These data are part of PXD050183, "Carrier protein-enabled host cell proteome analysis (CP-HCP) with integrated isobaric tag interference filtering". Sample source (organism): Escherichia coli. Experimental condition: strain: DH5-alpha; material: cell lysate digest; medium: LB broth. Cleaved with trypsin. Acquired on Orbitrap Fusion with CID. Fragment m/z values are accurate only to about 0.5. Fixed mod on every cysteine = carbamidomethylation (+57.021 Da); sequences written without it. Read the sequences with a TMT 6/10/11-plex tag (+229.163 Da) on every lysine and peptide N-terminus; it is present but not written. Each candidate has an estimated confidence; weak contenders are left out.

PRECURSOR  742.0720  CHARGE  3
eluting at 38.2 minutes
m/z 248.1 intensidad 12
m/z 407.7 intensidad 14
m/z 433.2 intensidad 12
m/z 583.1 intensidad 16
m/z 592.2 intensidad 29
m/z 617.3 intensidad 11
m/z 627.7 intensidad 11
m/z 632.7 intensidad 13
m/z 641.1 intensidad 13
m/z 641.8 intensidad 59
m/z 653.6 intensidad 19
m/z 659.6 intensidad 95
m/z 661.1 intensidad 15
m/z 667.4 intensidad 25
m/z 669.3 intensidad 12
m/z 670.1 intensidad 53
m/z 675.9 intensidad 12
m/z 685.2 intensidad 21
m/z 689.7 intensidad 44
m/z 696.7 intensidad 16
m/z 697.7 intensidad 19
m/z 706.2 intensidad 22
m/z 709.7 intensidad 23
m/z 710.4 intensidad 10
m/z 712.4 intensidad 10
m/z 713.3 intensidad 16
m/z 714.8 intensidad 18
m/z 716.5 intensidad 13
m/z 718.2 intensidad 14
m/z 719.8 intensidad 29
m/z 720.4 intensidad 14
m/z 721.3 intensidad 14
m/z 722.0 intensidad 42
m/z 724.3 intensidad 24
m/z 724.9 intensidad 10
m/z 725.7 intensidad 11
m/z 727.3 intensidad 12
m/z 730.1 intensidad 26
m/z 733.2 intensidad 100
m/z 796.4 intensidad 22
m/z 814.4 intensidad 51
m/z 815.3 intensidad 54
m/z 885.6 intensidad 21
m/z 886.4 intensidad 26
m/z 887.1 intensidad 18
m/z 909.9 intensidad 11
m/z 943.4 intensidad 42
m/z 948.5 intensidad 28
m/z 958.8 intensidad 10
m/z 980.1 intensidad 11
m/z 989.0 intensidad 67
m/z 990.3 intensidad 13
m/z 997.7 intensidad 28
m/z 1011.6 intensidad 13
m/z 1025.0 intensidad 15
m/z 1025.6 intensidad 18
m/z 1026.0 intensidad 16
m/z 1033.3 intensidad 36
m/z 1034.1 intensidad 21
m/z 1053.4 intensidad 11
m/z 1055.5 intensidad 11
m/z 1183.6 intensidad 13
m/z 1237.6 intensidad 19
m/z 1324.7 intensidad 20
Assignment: LPQVEGTGGDVQPSQDLVR
Estimated probability: 0.90
Next best: none in contention
Modifications: only the fixed ones
Precursor mass error: +10.9 ppm
Matched intensity: 17%
Backbone bonds with an ion: 7 of 18
Source protein: Chaperone protein ClpB (clpB, P63285)
Position in protein: 71-89
Taxon: Escherichia coli
Neutral mass: 2223.194 Da
Labelled peaks: 407.7 = y7 2+ | 592.2 = b10 2+ | 641.8 = b11 2+ | 667.4 = b4 | 714.8 = y14 2+ | 796.4 = b5 or y7-H2O | 814.4 = y7 | 1011.6 = b8 | 1025.6 = b18 2+ | 1183.6 = b10